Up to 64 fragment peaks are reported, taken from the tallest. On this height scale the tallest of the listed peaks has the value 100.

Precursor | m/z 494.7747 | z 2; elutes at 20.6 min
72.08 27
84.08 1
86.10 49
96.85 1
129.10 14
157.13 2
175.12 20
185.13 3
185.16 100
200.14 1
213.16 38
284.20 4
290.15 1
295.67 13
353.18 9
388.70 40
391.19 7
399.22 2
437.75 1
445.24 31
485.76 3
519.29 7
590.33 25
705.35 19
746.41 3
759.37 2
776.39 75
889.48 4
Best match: VIADAKTDR
ID confidence: high
Explained intensity: 96%; Species: Pseudomonas aeruginosa; Residues whose order the peaks leave open: none
Explained peaks: 175.12 = y1, 290.15 = y2, 391.19 = y3, 519.29 = y4, 590.33 = y5, 295.67 = y5++, 705.35 = y6, 353.18 = y6++, 776.39 = y7, 388.70 = y7++, 889.48 = y8, 445.24 = y8++, 213.16 = b2, 284.20 = b3, 399.22 = b4, 759.37 = y7-NH3, 185.16 = a2, 157.13 = IA-CO internal, 185.13 = IA internal, 200.14 = AK internal, 72.08 = immonium V, 84.08 = immonium K-NH3, 86.10 = immonium L/I

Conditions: Species sampled: Pseudomonas aeruginosa PAO1. The study asks how Pseudomonas aeruginosa changes its proteome when it senses siderophores made by other microbes (xenosiderophores). PAO1 was grown under iron starvation with or without different xenosiderophores, and cell lysates were analysed by shotgun proteomics in biological triplicates. Conditions of this sample: strain: PAO1; material: cell lysate; medium: iron-starvation medium. The peptides come from proteins digested with trypsin. Source instrument: Q Exactive.